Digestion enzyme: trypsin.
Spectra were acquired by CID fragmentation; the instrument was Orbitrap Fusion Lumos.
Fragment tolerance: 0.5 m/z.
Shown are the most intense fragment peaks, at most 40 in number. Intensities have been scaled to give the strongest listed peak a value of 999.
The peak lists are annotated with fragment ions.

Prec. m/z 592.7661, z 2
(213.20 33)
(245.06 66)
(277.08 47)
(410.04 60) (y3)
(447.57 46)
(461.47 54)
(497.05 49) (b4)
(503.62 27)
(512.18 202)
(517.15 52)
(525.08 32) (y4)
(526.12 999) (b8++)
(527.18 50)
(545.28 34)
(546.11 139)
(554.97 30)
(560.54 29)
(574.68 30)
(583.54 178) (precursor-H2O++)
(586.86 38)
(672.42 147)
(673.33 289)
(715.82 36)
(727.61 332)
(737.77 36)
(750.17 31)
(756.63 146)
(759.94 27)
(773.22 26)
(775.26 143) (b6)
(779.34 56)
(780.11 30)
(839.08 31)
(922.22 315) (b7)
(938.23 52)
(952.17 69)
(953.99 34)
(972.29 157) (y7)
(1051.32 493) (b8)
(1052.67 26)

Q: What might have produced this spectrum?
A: {"VIFHYDFED": "99%"}

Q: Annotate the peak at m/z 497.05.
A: m/z 497.05 is identified as b4, representing the first 4 residues (VIFH), charge 1+.

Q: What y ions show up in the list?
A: y3, y4 and y7.

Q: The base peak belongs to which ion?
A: That's b8++ at m/z 526.12, in other words the first 8 residues (VIFHYDFE), charge 2+.